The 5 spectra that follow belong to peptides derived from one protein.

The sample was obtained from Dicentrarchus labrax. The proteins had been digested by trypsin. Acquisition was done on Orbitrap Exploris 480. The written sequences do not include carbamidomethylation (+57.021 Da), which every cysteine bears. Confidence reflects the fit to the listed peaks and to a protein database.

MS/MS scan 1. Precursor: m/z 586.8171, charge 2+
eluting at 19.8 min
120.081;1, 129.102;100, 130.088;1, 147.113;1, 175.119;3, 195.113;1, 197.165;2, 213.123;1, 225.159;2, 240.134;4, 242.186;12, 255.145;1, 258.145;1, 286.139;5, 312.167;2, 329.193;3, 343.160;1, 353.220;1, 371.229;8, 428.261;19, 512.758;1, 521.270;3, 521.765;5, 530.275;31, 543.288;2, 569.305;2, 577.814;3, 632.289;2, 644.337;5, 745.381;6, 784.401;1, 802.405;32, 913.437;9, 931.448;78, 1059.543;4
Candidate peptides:
* IKEGTTDVGPR: high, 99%
Ion assignments:
y1: 175.119
b2-NH3: 225.159
int KE-H2O: 240.134
b2: 242.186
y2-NH3: 255.145
int KE: 258.145
y3-NH3: 312.167
y3: 329.193
b3-H2O: 353.220
b3: 371.229
y4: 428.261
y10-H2O²⁺: 521.270
y10-NH3²⁺: 521.765
y10²⁺: 530.275
y5: 543.288
precursor-H2O²⁺: 577.814
y6: 644.337
y8-H2O: 784.401
y8: 802.405
y9-H2O: 913.437
y9: 931.448
y10: 1059.543

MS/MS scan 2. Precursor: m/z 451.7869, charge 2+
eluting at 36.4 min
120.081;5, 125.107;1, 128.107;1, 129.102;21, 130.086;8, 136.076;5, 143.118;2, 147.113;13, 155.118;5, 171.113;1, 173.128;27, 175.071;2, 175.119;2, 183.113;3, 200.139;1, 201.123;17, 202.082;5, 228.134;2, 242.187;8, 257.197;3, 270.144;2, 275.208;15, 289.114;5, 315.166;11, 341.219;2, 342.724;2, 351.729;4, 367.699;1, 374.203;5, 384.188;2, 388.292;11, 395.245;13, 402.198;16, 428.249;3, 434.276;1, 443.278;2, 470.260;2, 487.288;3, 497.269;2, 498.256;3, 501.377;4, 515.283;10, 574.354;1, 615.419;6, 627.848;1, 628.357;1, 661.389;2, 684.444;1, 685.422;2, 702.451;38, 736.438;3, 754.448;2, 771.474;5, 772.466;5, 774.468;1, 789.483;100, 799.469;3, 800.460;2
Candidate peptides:
* ISSNILKK: high, 99%
Ion assignments:
y1-H2O: 129.102
y1-NH3: 130.086
y1: 147.113
a2: 173.128
int SS: 175.071
b2-H2O: 183.113
int NI-CO: 200.139
b2: 201.123
int SN: 202.082
int NI: 228.134
int LK: 242.187
y2-H2O: 257.197
b3-H2O: 270.144
y2: 275.208
int SSN: 289.114
int SNI: 315.166
int NIL: 341.219
y6-H2O²⁺: 342.724
y6²⁺: 351.729
a4: 374.203
b4-H2O: 384.188
y3: 388.292
y7²⁺: 395.245
b4: 402.198
int SNIL: 428.249
precursor-NH3²⁺: 443.278
a5: 487.288
b5-H2O: 497.269
b5-NH3: 498.256
y4: 501.377
b5: 515.283
y5: 615.419
y6-H2O: 684.444
y6-NH3: 685.422
y6: 702.451
y7-H2O: 771.474
y7: 789.483

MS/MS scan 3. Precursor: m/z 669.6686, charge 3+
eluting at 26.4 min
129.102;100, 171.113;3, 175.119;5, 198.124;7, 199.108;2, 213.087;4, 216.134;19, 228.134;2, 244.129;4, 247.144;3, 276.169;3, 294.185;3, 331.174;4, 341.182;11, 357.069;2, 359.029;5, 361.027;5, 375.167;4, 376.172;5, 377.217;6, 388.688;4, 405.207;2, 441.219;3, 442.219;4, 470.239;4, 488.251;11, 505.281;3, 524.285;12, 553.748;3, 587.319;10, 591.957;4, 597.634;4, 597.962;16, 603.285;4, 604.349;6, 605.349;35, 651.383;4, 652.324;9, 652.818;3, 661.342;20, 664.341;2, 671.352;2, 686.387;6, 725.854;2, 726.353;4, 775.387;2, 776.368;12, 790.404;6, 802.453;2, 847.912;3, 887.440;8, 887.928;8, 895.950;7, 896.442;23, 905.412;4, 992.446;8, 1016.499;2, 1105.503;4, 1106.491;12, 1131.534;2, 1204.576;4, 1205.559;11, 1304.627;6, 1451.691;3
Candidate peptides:
* SKPDKFVVNSEN[Deamidated]HFTTR: high, 98%
Ion assignments:
y1: 175.119
b2-H2O: 198.124
b2-NH3: 199.108
int PD: 213.087
b2: 216.134
int DK: 244.129
int FV: 247.144
y2: 276.169
y5²⁺: 331.174
int KPD: 341.182
y3: 377.217
y6²⁺: 388.688
int PDKF: 488.251
y4: 524.285
y9²⁺: 553.748
int PDKFV: 587.319
y15³⁺: 597.962
y10²⁺: 603.285
y11²⁺: 652.818
y5: 661.342
int PDKFVV: 686.387
y12²⁺: 726.353
y6: 776.368
y13²⁺: 790.404
b7: 802.453
y14²⁺: 847.912
y15-H2O²⁺: 887.440
y15-NH3²⁺: 887.928
y15²⁺: 896.442
y7: 905.412
y8: 992.446
y9: 1106.491
y10: 1205.559
y11: 1304.627
y12: 1451.691

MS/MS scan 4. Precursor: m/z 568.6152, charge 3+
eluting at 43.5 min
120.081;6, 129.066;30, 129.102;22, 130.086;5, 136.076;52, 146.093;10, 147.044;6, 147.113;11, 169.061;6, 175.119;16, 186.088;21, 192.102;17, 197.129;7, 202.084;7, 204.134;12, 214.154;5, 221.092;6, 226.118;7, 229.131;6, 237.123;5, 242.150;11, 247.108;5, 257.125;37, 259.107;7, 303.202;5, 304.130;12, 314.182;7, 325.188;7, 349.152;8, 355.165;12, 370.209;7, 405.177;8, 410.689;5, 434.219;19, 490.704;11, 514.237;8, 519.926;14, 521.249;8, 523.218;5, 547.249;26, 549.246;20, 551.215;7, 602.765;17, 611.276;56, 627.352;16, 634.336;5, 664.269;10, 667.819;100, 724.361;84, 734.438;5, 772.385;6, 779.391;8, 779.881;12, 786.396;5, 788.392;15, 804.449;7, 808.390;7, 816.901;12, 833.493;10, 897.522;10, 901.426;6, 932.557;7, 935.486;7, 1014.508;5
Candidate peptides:
* AGQLLQLCRN[Deamidated]DVCR: high, 99%
Ion assignments:
b2: 129.066
y1: 175.119
int GQ: 186.088
int QL-CO: 214.154
a3: 229.131
int QL: 242.150
b3: 257.125
b4: 370.209
y6²⁺: 410.689
y3: 434.219
y7²⁺: 490.704
y8²⁺: 547.249
y4: 549.246
y9-NH3²⁺: 602.765
y9²⁺: 611.276
y5: 664.269
y10²⁺: 667.819
y11²⁺: 724.361
y12-H2O²⁺: 779.391
y12-NH3²⁺: 779.881
y12²⁺: 788.392
y13-NH3²⁺: 808.390
y13²⁺: 816.901

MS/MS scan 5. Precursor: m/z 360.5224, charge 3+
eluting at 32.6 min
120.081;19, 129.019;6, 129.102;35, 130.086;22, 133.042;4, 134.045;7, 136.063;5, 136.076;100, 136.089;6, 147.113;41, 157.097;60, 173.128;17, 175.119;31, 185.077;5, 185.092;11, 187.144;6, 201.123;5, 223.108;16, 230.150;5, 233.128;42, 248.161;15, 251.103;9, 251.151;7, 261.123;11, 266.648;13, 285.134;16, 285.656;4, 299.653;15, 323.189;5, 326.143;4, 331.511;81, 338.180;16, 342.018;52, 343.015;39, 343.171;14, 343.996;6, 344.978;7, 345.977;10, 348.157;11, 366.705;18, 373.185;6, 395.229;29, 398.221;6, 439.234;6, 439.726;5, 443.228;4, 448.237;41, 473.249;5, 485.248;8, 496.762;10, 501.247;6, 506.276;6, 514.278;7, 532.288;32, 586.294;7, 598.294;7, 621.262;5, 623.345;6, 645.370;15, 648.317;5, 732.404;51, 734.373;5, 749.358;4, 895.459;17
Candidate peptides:
* SPYSIHFTK: high, 99%
Ion assignments:
imm. F: 120.081
y1-H2O: 129.102
y1-NH3: 130.086
imm. Y: 136.076
y1: 147.113
a2: 157.097
int SI-CO: 173.128
b2: 185.092
int SI: 201.123
int YS-CO: 223.108
y2-H2O: 230.150
int PY-CO: 233.128
y2: 248.161
int YS: 251.103
int IH: 251.151
int PY: 261.123
y4²⁺: 266.648
int HF: 285.134
y5²⁺: 323.189
y8³⁺: 331.511
int SIH: 338.180
b6²⁺: 343.171
b3: 348.157
y6²⁺: 366.705
y3: 395.229
int IHF: 398.221
y7-H2O²⁺: 439.234
y7-NH3²⁺: 439.726
y7²⁺: 448.237
int SIHF: 485.248
y8²⁺: 496.762
int YSIH: 501.247
y4-H2O: 514.278
y4: 532.288
int PYSIH: 598.294
y5: 645.370
y6: 732.404
y7: 895.459

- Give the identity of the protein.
  Complement C3 (LOC127354389, A0A8C4HN87).